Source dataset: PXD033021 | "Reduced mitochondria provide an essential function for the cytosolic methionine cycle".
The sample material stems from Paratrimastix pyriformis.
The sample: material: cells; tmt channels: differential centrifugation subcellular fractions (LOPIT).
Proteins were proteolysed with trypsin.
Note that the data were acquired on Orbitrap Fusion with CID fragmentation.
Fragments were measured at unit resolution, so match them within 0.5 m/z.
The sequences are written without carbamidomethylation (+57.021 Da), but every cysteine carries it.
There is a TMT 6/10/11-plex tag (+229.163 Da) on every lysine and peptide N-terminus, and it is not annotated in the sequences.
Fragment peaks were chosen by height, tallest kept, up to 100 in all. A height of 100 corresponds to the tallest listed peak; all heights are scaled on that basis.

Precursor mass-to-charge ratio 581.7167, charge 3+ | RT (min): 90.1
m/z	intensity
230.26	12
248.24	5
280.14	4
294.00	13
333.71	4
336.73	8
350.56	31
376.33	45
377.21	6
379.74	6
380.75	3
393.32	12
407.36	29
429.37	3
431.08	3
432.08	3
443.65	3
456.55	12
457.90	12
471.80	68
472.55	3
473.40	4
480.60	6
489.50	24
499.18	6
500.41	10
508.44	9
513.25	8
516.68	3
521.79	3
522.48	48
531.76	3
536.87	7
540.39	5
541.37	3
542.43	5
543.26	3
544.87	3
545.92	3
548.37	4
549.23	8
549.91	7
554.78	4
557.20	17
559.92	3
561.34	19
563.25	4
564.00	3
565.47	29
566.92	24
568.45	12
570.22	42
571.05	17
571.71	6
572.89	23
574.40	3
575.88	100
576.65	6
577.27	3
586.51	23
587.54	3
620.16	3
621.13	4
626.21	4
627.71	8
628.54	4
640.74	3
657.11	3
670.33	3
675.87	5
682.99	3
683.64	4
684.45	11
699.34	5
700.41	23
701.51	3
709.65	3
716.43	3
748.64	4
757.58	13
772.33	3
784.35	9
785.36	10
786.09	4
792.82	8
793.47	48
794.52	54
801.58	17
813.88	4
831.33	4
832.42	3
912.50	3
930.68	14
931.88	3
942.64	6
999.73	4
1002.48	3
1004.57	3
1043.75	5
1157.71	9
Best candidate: KLLETNPLK (99%)
Mods: only the fixed ones | Calculated mass: 1742.1274 Da | Mass error: +0.5 ppm | Intensity explained: 43% | From protein: Radial spoke head protein 4 A (PAPYR_10039, A0ABQ8U6T1) | Taxon: Paratrimastix pyriformis | Precursor neutral mass: 1742.128 Da | Order taken from the database: K1-L3, T5-N6
Ions assigned:
294.00,y3++
350.56,y4++ or b2++
376.33,y1
377.21,y1 iso1
407.36,b3++
471.80,b4++
489.50,y2
522.48,y7++ or b5++
568.45,y3-H2O
575.88,parent-H2O+++
586.51,y3
684.45,b8++
700.41,y4 or b2
801.58,y5
930.68,y6
942.64,b4
1157.71,b6